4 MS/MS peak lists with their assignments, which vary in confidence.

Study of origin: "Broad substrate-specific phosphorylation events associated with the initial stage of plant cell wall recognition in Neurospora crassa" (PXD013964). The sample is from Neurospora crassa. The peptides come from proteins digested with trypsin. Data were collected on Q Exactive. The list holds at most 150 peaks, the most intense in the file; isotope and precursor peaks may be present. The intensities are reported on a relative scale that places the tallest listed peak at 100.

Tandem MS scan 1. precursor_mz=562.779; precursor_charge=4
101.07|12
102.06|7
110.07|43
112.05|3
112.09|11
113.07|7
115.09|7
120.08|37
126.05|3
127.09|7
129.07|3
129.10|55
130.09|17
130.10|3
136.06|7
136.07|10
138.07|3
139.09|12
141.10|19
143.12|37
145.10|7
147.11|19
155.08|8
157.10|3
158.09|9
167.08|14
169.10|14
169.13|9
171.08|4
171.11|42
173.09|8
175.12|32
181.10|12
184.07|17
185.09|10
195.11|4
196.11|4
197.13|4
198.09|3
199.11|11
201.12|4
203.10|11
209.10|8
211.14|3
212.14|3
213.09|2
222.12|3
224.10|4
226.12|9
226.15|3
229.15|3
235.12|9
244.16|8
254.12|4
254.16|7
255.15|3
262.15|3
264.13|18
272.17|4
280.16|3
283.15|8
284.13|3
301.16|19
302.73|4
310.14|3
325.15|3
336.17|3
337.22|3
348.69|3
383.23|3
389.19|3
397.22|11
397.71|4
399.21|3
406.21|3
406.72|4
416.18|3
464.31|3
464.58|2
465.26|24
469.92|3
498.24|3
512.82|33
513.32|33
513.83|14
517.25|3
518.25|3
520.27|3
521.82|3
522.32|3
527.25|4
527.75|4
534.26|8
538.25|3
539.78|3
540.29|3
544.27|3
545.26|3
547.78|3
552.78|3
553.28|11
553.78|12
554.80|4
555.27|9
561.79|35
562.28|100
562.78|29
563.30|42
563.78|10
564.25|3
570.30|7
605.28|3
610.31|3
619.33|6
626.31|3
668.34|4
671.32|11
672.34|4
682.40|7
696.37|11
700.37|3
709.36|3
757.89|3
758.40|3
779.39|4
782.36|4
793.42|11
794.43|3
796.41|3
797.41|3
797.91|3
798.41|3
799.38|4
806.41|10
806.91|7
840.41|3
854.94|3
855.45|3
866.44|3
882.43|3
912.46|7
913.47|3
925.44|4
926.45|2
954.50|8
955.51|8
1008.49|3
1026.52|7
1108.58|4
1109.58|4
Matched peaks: 147.11 [y1 +K]; 406.21 [y3 +QM]; 534.26 [y4 +Q]; 671.32 [y5 +H]; 336.17 [y5 2+]; 799.38 [y6 +Q]; 912.46 [y7 +L]; 1108.58 [y9 +PV]; 554.80 [y9 2+]; 709.36 [y12 2+ +HAT]; 757.89 [y13 2+ +P]; 806.41 [y14 2+ +P]; 854.94 [y15 2+ +P]; 570.30 [y15 3+]; 171.11 [b2 +VA]; 130.09 [y1-NH3]; 389.19 [y3-NH3]; 782.36 [y6-NH3]; 700.37 [y12-H2O 2+]; 797.41 [y14-H2O 2+]; 143.12 [a2]; 244.16 [a3]; 110.07 [immonium H]; 806.91 [y14 2+ iso1]; 913.47 [y7 iso1]; 1109.58 [y9 iso1]
Matches:
1) VATTS[+79.9663]PPPHATPVLQHQQMK | 0.80
2) VATT[+79.9663]SPPPHATPVLQHQQMK | 0.10
3) VAT[+79.9663]TSPPPHATPVLQHQQMK | 0.05
The doubt is over which residue is modified.
Protein match: Transcription factor (NCU10258, V5IPR6)
Position in protein: 635-654
Species: Neurospora crassa
Measured neutral mass: 2247.087 Da

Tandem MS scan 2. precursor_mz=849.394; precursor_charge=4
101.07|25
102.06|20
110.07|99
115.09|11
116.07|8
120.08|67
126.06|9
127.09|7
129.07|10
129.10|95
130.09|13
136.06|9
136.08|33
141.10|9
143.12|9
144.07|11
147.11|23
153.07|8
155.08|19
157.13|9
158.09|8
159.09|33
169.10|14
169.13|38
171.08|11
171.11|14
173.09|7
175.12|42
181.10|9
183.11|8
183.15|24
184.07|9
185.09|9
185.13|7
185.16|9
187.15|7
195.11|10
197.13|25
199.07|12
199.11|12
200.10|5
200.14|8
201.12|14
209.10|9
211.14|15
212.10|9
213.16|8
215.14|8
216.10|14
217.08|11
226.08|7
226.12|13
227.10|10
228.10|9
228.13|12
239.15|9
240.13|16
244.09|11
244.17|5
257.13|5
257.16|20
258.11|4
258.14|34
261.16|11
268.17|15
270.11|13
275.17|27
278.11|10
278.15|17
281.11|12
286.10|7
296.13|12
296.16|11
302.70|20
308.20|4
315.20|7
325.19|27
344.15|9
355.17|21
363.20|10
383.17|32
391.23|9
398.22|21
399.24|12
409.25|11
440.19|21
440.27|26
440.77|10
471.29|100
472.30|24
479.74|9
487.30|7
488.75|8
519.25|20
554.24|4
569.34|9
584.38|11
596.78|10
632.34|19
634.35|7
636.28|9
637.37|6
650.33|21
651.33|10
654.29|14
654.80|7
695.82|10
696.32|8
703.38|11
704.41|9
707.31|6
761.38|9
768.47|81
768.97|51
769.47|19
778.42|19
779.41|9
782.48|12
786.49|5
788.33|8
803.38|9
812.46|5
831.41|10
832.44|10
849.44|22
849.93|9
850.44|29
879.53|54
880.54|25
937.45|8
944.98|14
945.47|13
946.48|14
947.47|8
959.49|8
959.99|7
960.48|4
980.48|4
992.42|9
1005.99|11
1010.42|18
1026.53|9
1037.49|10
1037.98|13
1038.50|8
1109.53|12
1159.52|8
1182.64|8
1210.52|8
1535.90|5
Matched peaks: 147.11 [y1 +K]; 275.17 [y2 +Q]; 471.29 [y4 +PV]; 584.38 [y5 +L]; 782.48 [y7 +PT]; 879.53 [y8 +P]; 440.27 [y8 2+]; 1182.64 [y11 +SSE]; 944.98 [y19 2+]; 383.17 [b4]; 440.19 [b5 +G]; 650.33 [b7 +PL]; 778.42 [b8 +K]; 554.24 [b16 3+]; 129.10 [y1-H2O]; 130.09 [y1-NH3]; 257.16 [y2-H2O]; 258.14 [y2-NH3]; 228.10 [b3-H2O]; 488.75 [b10-H3PO4 2+]; 596.78 [b12-H3PO4 2+]; 654.29 [b13-H3PO4 2+]; 244.09 [internal GDA]; 268.17 [internal GPL]; 270.11 [internal PGD]; 278.15 [internal PPT-H2O]; 296.16 [internal PPT]; 325.19 [internal PVQ]; 409.25 [internal PPTL]; 101.07 [immonium Q]; 102.06 [immonium E]; 110.07 [immonium H]; 440.77 [y8 2+ iso1]; 472.30 [y4 iso1]; 651.33 [b7 iso1]; 880.54 [y8 iso1]
Matches:
1) SSAHGPLKS[+79.9663]ESEDTPGDATGHASSEPPTLPVQK | 0.45
2) SSAHGPLKSES[+79.9663]EDTPGDATGHASSEPPTLPVQK | 0.40
3) SSAHGPLKSESEDT[+79.9663]PGDATGHASSEPPTLPVQK | 0.05
The doubt is over which residue is modified.
Protein match: C6 transcription factor (NCU00155, Q7RXQ3)
Position in protein: 91-123
Species: Neurospora crassa
Measured neutral mass: 3393.547 Da

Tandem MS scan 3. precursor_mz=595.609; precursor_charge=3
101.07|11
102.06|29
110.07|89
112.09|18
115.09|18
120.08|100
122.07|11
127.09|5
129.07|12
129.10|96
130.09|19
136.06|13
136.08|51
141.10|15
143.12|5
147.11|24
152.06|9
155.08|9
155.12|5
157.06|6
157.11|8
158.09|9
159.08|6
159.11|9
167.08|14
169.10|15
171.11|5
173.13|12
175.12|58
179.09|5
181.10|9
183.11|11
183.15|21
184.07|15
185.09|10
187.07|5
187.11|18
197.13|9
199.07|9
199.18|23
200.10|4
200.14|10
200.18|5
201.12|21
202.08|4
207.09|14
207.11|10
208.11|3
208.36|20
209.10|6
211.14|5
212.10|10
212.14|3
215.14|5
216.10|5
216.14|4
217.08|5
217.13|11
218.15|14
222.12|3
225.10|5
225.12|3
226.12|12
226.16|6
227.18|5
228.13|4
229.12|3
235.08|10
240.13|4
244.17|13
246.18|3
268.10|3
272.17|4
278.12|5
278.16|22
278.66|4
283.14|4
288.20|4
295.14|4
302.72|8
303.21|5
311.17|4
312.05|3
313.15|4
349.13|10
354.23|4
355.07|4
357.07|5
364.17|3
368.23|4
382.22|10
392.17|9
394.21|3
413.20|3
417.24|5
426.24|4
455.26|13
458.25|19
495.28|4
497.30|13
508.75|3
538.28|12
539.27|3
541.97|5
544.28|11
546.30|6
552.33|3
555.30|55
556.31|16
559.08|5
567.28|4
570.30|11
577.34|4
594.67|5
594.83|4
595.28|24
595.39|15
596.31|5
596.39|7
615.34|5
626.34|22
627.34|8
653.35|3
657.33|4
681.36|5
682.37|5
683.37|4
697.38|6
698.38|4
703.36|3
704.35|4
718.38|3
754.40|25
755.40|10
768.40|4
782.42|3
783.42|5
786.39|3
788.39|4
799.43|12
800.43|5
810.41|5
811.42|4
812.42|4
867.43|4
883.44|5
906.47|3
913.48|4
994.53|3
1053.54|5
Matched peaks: 175.12 [y1 +R]; 458.25 [y3 +PW]; 555.30 [y4 +P]; 278.16 [y4 2+]; 626.34 [y5 +A]; 697.38 [y6 +A]; 754.40 [y7 +G]; 883.44 [y8 +E]; 157.11 [y1-H2O]; 158.09 [y1-NH3]; 538.28 [y4-NH3]; 354.23 [b3-H3PO4]; 570.30 [b5-H3PO4]; 200.10 [internal GAA]; 240.13 [internal AAP]; 102.06 [immonium E]; 112.09 [immonium R-NH3]; 120.08 [immonium F]; 278.66 [y4 2+ iso1]; 556.31 [y4 iso1]; 627.34 [y5 iso1]; 698.38 [y6 iso1]; 755.40 [y7 iso1]
Matches:
1) RKS[+79.9663]TDFSEGAAPPWR | 0.45
2) RKSTDFS[+79.9663]EGAAPPWR | 0.30
3) RKST[+79.9663]DFSEGAAPPWR | 0.20
The doubt is over which residue is modified.
Protein match: GANP domain-containing protein (NCU06594, Q7S9S1)
Position in protein: 180-194
Species: Neurospora crassa
Measured neutral mass: 1783.805 Da

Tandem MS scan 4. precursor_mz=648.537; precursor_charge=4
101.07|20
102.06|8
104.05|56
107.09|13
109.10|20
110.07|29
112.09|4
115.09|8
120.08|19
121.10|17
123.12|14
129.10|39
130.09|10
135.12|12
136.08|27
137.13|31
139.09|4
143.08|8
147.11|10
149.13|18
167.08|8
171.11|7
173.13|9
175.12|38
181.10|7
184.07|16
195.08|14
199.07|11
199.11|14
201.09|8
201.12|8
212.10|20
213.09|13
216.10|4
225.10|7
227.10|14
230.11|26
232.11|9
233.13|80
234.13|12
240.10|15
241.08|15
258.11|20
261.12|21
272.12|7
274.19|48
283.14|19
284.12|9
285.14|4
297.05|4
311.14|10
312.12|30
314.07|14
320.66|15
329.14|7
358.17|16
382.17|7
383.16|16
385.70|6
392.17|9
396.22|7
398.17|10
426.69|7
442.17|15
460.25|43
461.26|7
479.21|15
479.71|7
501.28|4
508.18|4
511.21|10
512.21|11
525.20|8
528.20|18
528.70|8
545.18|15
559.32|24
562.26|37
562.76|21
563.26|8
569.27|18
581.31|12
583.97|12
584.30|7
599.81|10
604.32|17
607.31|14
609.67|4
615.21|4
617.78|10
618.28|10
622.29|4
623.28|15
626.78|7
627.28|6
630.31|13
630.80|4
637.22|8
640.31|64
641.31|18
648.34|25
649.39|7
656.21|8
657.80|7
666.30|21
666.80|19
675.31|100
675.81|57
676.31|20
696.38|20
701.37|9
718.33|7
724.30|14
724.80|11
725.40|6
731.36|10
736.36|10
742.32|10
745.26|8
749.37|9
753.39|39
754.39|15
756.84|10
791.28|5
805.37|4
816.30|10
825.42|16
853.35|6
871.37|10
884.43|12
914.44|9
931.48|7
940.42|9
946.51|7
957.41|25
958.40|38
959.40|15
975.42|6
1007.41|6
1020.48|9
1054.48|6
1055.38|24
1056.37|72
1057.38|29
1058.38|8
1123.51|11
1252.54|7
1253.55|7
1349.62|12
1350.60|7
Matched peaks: 175.12 [y1 +R]; 274.19 [y2 +V]; 460.25 [y4 +GE]; 559.32 [y5 +V]; 696.38 [y6 +H]; 825.42 [y7 +E]; 724.30 [y12 2+]; 358.17 [b3 +KND]; 569.27 [b5 +PN]; 285.14 [b5 2+]; 640.31 [b6 +A]; 320.66 [b6 2+]; 753.39 [b7 +I]; 884.43 [b8 +M]; 1123.51 [y10-H3PO4]; 562.26 [y10-H3PO4 2+]; 626.78 [y11-H3PO4 2+]; 1349.62 [y12-H3PO4]; 675.31 [y12-H3PO4 2+]; 756.84 [y13-H3PO4 2+]; 805.37 [y14-H3PO4 2+]; 622.29 [b6-H2O]; 623.28 [b6-NH3]; 736.36 [b7-NH3]; 725.40 [a7]; 283.14 [internal PNA]; 392.17 [internal MPY]; 396.22 [internal PNAI]; 398.17 [internal DPNA]; 102.06 [immonium E]; 104.05 [immonium M]; 110.07 [immonium H]; 112.09 [immonium R-NH3]; 136.08 [immonium Y]; 461.26 [y4 iso1]; 562.76 [y10-H3PO4 2+ iso1]; 563.26 [y10-H3PO4 2+ iso2]; 627.28 [y11-H3PO4 2+ iso1]; 641.31 [b6 iso1]; 675.81 [y12-H3PO4 2+ iso1]; 676.31 [y12-H3PO4 2+ iso2]; 724.80 [y12 2+ iso1]; 754.39 [b7 iso1]
Matches:
1) KNDPNAIMPYPES[+79.9663]NDEHVGEVR | 0.99
Chemical formula: C106H164N31O41PS
Cleavages seen: 12 of 21
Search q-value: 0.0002
Protein match: N amino acid transport system protein (mtr, P38680)
Position in protein: 9-30
Species: Neurospora crassa
Measured neutral mass: 2590.119 Da